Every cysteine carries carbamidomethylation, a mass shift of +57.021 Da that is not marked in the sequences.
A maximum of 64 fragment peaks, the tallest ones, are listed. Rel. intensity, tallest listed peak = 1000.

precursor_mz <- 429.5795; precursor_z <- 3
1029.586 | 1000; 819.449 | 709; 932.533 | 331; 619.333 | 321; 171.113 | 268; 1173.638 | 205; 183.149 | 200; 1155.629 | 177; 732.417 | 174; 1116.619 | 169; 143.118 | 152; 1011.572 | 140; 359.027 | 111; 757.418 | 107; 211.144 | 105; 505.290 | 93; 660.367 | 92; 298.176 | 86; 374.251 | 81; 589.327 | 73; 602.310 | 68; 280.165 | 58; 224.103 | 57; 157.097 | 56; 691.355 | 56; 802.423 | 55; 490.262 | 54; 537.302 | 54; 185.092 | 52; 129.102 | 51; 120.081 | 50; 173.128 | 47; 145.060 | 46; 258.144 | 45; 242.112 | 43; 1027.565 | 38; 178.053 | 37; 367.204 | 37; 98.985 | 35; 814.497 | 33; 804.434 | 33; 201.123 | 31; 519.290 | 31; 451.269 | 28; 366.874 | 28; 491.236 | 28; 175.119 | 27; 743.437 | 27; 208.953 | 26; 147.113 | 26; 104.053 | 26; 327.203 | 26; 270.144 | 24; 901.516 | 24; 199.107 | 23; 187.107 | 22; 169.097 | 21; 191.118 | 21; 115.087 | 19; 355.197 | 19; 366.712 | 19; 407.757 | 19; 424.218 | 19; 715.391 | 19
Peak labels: y1 +K 147.113; y3 +AR 374.251; y4 +M 505.290; y5 +N 619.333; y6 +L 732.417; y6++ 366.712; y7 +S 819.449; y8 +L 932.533; y9 +P 1029.586; y10 +S 1116.619; y11 +G 1173.638; b2 +LG 171.113; b3 +S 258.144; b4 +P 355.197; y1-H2O 129.102; y5-NH3 602.310; y6-NH3 715.391; y7-NH3 802.423; y9-H2O 1011.572; y11-H2O 1155.629; b6-H2O 537.302; a2 143.118; a4 327.203; internal GS 145.060; internal SP-CO 157.097; internal LS-CO 173.128; internal PL-CO 183.149; internal SP 185.092; internal LS 201.123; internal PL 211.144; internal GSP-H2O 224.103; internal GSP 242.112; internal SPL-H2O 280.165; internal SPL 298.176; imm(M) 104.053
Proposed peptide: LGSPLSLNMARK (prob. 99%)
Mods: none
Calculated mass: 1285.7176 Da
Intensity explained: 81%
Precursor neutral mass: 1285.717 Da

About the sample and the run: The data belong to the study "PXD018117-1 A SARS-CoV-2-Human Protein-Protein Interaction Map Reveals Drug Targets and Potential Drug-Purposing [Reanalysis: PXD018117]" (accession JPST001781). Affinity-purification mass spectrometry was used to map physical interactions between 26 SARS-CoV-2 proteins, used as baits, and human host proteins in cultured human cells, to find druggable host factors. Proteins were subjected to digestion with trypsin. Mass spectrometer: Q Exactive Plus.